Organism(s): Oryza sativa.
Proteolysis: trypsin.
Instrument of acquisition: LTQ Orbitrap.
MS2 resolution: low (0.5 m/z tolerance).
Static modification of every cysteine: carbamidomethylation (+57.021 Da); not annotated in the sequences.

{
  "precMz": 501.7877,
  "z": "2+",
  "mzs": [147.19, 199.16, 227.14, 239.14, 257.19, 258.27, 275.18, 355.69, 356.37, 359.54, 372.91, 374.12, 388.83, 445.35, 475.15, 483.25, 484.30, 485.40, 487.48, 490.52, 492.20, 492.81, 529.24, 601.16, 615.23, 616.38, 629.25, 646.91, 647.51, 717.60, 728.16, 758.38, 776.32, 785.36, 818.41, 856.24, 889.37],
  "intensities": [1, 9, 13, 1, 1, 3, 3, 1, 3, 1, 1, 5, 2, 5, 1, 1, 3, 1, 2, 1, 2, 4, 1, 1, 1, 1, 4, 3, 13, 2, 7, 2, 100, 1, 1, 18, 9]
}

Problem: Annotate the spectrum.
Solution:
- 275.18: y2
- 374.12: y3
- 487.48: y4
- 647.51: y5
- 776.32: y6
- 388.83: y6++
- 889.37: y7
- 445.35: y7++
- 227.14: b2
- 629.25: b5
- 728.16: b6
- 856.24: b7
- 758.38: y6-H2O
- 199.16: a2
- 492.81: precursor-H2O++

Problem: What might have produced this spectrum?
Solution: ILECIVQK
Probability correct: 99%
Other possibilities: none close

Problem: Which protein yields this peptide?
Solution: Tripeptidyl-peptidase 2 (TPP2, Q6ESI7), residues 1174 to 1181; the same sequence is also encoded elsewhere (other genes: 1).